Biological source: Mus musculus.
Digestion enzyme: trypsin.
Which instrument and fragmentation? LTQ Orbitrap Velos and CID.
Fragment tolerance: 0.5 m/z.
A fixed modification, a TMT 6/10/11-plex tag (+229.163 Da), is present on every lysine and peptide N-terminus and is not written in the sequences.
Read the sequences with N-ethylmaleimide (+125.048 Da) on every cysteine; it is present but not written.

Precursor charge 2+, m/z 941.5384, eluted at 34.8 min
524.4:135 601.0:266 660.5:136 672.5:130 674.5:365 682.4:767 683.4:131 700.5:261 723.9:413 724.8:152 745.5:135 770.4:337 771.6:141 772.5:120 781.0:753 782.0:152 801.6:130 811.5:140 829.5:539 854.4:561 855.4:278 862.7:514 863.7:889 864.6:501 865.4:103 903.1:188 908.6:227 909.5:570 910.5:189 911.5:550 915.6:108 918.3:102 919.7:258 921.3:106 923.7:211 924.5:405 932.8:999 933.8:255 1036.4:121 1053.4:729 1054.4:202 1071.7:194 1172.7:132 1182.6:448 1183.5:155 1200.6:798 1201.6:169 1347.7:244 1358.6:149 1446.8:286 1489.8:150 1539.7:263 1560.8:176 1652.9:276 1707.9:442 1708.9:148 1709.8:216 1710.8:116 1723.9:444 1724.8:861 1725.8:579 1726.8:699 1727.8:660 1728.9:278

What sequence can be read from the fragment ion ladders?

Precursor at m/z 941.5384 and 2+, hence neutral mass 1881.062 Da.

y series, C-terminal residue first, counted from water plus a proton (19.018):
y? 682.4: +663.4 = a stretch that the mass alone does not identify
y? 1053.4: +371.0 = a stretch that the mass alone does not identify
y? 1182.6: +129.2 = E
y? 1539.7: +357.1 = K(+229.16)
How far from the last y ion to MH+? 342.4 = L/I with the terminal +229.16

The b ions, taken from the N-terminus, build up from a proton (1.007):
b2 700.5: +699.5 = maybe K(+229.16) + L/I, after taking off the terminal +229.16; order not shown
b3 829.5: +129.0 = E
b5 1071.7: +242.2 = maybe E + L/I, or N + Q; order not shown
b6 1200.6: +128.9 = E
b7 1347.7: +147.1 = F
b8 1446.8: +99.1 = V
b9 1560.8: +114.0 = N
b10 1707.9: +147.1 = F
From the last b ion to the whole peptide (MH+, less water): 156.2 = R

So far the sequence reads LKE[242.2]EFVNFR, with masses in place of the unread parts. I and L are not distinguished.

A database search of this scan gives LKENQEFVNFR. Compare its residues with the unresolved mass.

NQ accounts for the 242.2 gap (calc. 242.102).
The whole peptide comes to 1881.051 Da, against 1881.062 measured.

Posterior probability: 99%
Marked peaks:
b6++: 601.0
a2: 672.5
b7++: 674.5
y5: 682.4
b2: 700.5
b8++: 723.9
y10++: 770.4
b9++: 781.0
a3: 801.6
b3-H2O or y6: 811.5
b3: 829.5
a4: 915.6
prec-H2O++: 932.8
y8-NH3: 1036.4
y8: 1053.4
y8 isotope: 1054.4
b5: 1071.7
a6: 1172.7
y9: 1182.6
y9 isotope: 1183.5
b6: 1200.6
b6 isotope: 1201.6
b7: 1347.7
b8: 1446.8
y10: 1539.7
b9: 1560.8
b10: 1707.9
b10 isotope: 1708.9